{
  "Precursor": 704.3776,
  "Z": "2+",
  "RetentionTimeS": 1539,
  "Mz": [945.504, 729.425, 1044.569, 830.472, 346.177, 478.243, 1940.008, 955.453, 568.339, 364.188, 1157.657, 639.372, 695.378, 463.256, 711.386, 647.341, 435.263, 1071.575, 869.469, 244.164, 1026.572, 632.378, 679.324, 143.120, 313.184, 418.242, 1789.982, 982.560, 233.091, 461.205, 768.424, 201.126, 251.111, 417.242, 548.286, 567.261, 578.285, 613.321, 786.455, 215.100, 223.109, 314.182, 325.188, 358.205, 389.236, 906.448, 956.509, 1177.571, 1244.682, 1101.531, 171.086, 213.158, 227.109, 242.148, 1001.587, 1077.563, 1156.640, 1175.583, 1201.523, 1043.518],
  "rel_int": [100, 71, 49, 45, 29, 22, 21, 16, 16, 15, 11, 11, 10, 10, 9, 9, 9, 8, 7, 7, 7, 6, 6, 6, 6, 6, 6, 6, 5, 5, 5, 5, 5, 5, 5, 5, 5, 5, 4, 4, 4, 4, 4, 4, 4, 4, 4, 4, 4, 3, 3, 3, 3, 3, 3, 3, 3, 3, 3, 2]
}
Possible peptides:
  YSLVDTPTLATAR	99%
Mods: none
Calculated monoisotopic mass: 1406.7405 Da
Share of listed intensity explained: 61%
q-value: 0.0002
Source protein: Nebulin (NEB, A0A8C4F3W3)
Location: 3875-3887
Protein's organism: Dicentrarchus labrax
Measured neutral mass: 1406.741 Da
Annotated peaks: internal SL = 201.126, internal LV = 213.158, a2 = 223.109, b2-H2O = 233.091, b3-H2O = 346.177, b3 = 364.188, y4 = 418.242, a4 = 435.263, b4 = 463.256, b5 = 578.285, y6 = 632.378, b6 = 679.324, prec-H2O++ = 695.378, y7 = 729.425, y8 = 830.472, y9 = 945.504, y10-H2O = 1026.572, y10 = 1044.569, y11 = 1157.657, y12 = 1244.682

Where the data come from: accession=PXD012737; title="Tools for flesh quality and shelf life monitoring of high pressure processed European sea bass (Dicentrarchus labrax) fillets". Sample from Dicentrarchus labrax. Conditions of this sample: run type: pooled QC. Digestion: trypsin. Source instrument: TripleTOF 5600.